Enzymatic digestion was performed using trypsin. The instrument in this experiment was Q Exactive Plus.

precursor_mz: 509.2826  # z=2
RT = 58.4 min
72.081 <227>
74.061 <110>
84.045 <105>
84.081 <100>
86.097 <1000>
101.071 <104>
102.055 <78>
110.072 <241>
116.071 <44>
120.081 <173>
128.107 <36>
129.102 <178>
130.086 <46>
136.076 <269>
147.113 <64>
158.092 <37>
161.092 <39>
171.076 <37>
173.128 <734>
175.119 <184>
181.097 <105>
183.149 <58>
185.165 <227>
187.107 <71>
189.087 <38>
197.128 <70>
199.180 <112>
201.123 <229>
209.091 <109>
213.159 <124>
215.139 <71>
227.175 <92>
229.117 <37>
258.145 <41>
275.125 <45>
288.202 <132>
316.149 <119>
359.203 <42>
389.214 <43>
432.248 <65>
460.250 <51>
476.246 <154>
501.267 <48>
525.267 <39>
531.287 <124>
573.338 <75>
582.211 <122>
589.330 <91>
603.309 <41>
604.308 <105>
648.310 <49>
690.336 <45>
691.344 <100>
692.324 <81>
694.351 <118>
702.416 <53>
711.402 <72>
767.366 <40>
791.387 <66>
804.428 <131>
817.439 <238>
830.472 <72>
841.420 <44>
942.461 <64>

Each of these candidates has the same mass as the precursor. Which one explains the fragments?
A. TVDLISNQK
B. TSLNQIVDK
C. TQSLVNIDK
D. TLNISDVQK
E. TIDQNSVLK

A: TVDLISNQK. b and y ions matched: 8 for A, 2 for B, 1 for C, 2 for D and 2 for E.

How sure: 0.99
Matched peaks: imm V at 72.08; a1 at 74.06; imm Q-NH3 at 84.05; imm K-NH3 at 84.08; imm L/I at 86.10; imm Q at 101.07; y1-H2O at 129.10; y1-NH3 at 130.09; y1 at 147.11; a2 at 173.13; internal-LI-CO at 199.18; b2 at 201.12; internal-LI at 227.18; internal-DL at 229.12; y2-NH3 at 258.15; b3 at 316.15; y3 at 389.21; y4 at 476.25; y5 at 589.33; y6 at 702.42; y7 at 817.44